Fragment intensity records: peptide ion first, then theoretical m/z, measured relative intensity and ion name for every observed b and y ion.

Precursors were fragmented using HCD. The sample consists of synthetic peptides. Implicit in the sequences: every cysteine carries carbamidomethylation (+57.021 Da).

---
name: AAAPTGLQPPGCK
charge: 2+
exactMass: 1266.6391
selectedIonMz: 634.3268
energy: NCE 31
Mz: [143.081,147.113,214.119,307.143,311.171,364.165,461.218,527.771,558.270,563.290,582.325,686.329,710.383,799.413,856.435,957.482,1054.535,1125.572]
h: [21,5,8,2,1,2,11,62,100,14,3,8,3,4,22,19,21,2]
label: ["b2","y1","b3","y2","b4","y3","y4","y10^2","y5","y11^2","b7","y6","b8","y7","y8","y9","y10","y11"]

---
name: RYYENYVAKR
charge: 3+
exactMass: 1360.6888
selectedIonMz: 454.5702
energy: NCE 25
Mz: [175.119,187.629,237.163,303.214,306.642,318.695,320.172,363.664,374.251,375.716,440.238,445.196,473.319,483.235,494.730,521.769,530.248,603.301,612.278,636.383,726.321,750.426,879.468,889.384,988.452,1042.532,1059.489]
h: [10,4,14,8,4,14,5,5,100,11,2,5,72,22,1,1,1,3,27,14,60,5,1,27,1,1,1]
label: ["y1","y3^2","y4^2","y2","b4^2","y5^2","b2","b5^2","y3","y6^2","y7^2","b6^2","y4","b3","b7^2","y8^2","b8^2","y9^2","b4","y5","b5","y6","y7","b6","b7","y8","b8"]

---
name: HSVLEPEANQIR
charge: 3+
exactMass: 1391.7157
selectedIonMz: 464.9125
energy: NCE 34
Mz: [175.119,225.098,288.203,324.167,414.222,416.262,437.251,530.305,535.285,566.293,601.342,730.384,792.389,827.437]
h: [80,51,15,46,23,13,57,43,5,87,100,47,9,36]
label: ["y1","b2","y2","b3","y7^2","y3","b4","y4","y9^2","b5","y5","y6","b7","y7"]

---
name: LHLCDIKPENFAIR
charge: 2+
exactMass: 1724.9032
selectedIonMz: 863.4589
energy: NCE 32
Mz: [175.119,251.150,359.240,364.234,487.775,506.309,524.265,620.352,639.292,681.845,738.387,752.376,806.917,846.447,880.471,974.542,1087.626,1202.653,1362.683,1475.767]
h: [21,100,3,48,3,4,4,11,28,11,36,20,39,95,9,42,32,21,52,49]
label: ["y1","b2","y3","b3","y8^2","y4","b4","y5","b5","y11^2","y12^2","b6","y13^2","y7","b7","y8","y9","y10","y11","y12"]

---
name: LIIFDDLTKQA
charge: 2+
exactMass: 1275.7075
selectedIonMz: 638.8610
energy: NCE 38
Mz: [218.114,227.175,340.259,346.208,447.256,469.235,487.328,560.340,675.367,717.382,790.394,937.463,1050.547,1163.631]
h: [15,100,8,28,12,1,1,4,4,1,6,7,6,1]
label: ["y2","b2","b3","y3","y4","y8^2","b4","y5","y6","b6","y7","y8","y9","y10"]

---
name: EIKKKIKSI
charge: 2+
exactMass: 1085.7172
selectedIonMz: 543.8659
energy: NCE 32
Mz: [132.102,219.134,347.229,422.803,434.803,478.319,588.408,716.503,844.598]
h: [31,100,35,65,36,97,42,64,61]
label: ["y1","y2","y3","y7^2","b7^2","b8^2","y5","y6","y7"]

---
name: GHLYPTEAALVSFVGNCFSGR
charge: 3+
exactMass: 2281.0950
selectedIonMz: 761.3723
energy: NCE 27
Mz: [175.119,195.088,232.140,308.172,319.172,370.661,399.693,435.211,448.706,466.241,470.730,471.235,522.240,527.272,565.756,576.806,615.290,620.322,626.271,671.832,693.856,740.314,743.390,771.901,797.336,869.415,896.404,906.441,908.938,940.452,987.973,1043.473,1053.536,1130.505,1152.605,1229.573,1239.637,1342.657,1386.705,1485.774]
h: [2,4,9,6,9,1,1,21,8,8,40,25,5,34,2,15,3,10,8,1,2,19,1,1,100,11,46,1,1,50,1,24,34,49,11,11,5,2,3,1]
label: ["y1","b2","y2","b3","y3","y6^2","b7^2","b8^2","y8^2","y4","b9^2","b4","y9^2","b10^2","y10^2","b11^2","y11^2","b12^2","y5","y12^2","b13^2","y6","b14^2","b15^2","y7","b8","y8","y17^2","b17^2","b9","y18^2","y9","b10","y10","b11","y11","b12","y12","b13","b14"]

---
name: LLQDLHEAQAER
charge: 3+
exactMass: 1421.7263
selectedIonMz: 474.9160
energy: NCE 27
Mz: [175.119,227.175,252.132,304.162,355.234,360.706,375.199,420.702,425.227,460.745,470.261,477.244,503.257,534.757,574.294,598.786,655.328,703.337,720.404,840.396,920.484,953.480,1068.507]
h: [6,24,1,2,1,1,6,20,1,1,2,22,6,26,16,100,70,18,1,10,1,3,3]
label: ["y1","b2","y4^2","y2","b3","b6^2","y3","y7^2","b7^2","b8^2","b4","y8^2","y4","y9^2","y5","y10^2","y11^2","y6","b6","y7","b8","y8","y9"]

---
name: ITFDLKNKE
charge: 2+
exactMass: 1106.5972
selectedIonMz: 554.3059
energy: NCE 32
Mz: [148.060,215.139,276.155,390.198,416.732,447.240,480.779,497.764,631.377,746.404,893.473,960.551,994.520]
h: [100,20,7,6,7,20,15,21,10,23,27,32,23]
label: ["y1","b2","y2","y3","b7^2","y7^2","b8^2","y8^2","y5","y6","y7","b8","y8"]

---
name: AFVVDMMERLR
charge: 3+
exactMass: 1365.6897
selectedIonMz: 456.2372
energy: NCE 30
Mz: [175.119,219.113,222.656,288.203,318.181,352.697,418.217,444.304,475.731,525.265,574.799,648.334,704.387,835.428,950.455]
h: [6,18,1,2,2,1,28,2,15,56,100,11,1,1,1]
label: ["y1","b2","y3^2","y2","b3","y5^2","y6^2","y3","y7^2","y8^2","y9^2","y10^2","y5","y6","y7"]